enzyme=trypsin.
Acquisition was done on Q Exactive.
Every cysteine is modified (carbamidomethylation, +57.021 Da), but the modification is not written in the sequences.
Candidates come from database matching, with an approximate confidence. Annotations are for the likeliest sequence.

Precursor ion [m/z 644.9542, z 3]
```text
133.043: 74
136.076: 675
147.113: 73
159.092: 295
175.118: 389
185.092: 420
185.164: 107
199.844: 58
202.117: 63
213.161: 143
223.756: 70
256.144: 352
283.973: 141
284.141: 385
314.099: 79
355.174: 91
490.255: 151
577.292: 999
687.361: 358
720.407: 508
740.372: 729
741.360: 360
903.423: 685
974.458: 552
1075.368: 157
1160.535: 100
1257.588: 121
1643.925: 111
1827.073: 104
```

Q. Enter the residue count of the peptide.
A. The peptide has 16 residues.

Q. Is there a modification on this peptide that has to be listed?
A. Negative.

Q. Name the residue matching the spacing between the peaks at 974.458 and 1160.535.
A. The gap amounts to 186.077; the matching residue is tryptophan (W) at residue mass 186.079.

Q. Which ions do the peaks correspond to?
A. 577.292: y5+, 903.423: y7+, 136.076: Imm-Y, 974.458: y8+, 175.118: y1+, 284.141: internal-PW, 256.144: internal-PW-CO, 159.092: Imm-W, 490.255: y4+, 1257.588: y10+, 1160.535: y9+, 355.174: internal-PWA, 314.099: b3-H2O+, 133.043: Imm-C(cam)

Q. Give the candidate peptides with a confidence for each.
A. EDSACIPWAYYSTVDR
Chance of being right: 99%

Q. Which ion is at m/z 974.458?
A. That peak, m/z 974.458, is y8+: the last 8 residues (AYYSTVDR), charge 1+.

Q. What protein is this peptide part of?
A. Ceruloplasmin (Cp, Q61147), residues 865 to 880.

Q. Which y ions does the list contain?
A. y1, y4, y5, y7, y8, y9 and y10.

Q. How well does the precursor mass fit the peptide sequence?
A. Calc. m/z 644.9526, error +2.5 ppm.